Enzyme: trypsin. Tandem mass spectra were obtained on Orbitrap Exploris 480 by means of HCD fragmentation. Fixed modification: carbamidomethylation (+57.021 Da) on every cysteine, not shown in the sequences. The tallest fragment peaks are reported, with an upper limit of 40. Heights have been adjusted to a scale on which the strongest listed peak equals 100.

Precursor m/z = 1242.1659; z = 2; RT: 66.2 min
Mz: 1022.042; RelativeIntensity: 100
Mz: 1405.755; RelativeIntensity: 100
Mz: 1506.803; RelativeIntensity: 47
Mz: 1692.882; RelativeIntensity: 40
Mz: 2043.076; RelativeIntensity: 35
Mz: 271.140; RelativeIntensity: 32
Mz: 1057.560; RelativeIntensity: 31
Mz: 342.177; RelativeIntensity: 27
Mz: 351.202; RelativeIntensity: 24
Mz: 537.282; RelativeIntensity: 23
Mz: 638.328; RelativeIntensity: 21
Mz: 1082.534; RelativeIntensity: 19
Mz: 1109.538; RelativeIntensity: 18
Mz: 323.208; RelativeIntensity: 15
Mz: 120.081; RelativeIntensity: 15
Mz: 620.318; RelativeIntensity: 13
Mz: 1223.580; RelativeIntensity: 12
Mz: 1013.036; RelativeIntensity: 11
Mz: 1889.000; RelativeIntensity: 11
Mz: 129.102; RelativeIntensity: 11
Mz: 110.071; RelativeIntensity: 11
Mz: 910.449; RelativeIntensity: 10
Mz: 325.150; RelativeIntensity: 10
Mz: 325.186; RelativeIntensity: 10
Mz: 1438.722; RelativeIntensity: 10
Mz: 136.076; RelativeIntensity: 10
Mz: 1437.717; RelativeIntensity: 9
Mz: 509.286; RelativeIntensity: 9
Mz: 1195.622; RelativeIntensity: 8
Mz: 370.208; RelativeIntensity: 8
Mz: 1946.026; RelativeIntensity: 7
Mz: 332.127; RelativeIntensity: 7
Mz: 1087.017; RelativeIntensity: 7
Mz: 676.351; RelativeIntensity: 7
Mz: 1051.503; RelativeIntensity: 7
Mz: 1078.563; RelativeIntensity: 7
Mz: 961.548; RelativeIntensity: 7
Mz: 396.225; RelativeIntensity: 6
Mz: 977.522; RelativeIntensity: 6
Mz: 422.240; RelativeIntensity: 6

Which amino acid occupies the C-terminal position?
Lysine (K)

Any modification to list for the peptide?
No reportable modification.

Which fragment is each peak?
676.351 y6, 910.449 y8, 1082.534 y10, 1195.622 y11, 1405.755 y13, 1506.803 y14, 1692.882 y15, 1889.000 y17, 1946.026 y18, 2043.076 y19, 1022.042 y19++, 1057.560 y20++, 271.140 b3, 370.208 b4, 977.522 b10, 1078.563 b11, 129.102 y1-H2O, 1013.036 y19-H2O++, 325.186 internal GVAP, 342.177 internal NGVA, 351.202 internal PGPV, 537.282 internal PGPVW, 638.328 internal PGPVWT, 120.081 Imm-F

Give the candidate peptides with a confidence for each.
VNGVAPGPVWTPLITASFSEEAIK
Match confidence: 0.99
Could also be: nothing close

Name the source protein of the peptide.
(rape) hypothetical protein (DARMORV10_A05P42320.1, A0A816TS39, Brassica napus), residues 787 to 810 (other genes whose proteins hold it: 3).

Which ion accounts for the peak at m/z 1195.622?
Assignment for m/z 1195.622: y11, i.e. the last 11 residues (ITASFSEEAIK), charge 1+.

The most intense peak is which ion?
That's y19++ at m/z 1022.042, in other words the last 19 residues (PGPVWTPLITASFSEEAIK), charge 2+.

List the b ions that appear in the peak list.
b3, b4, b10 and b11.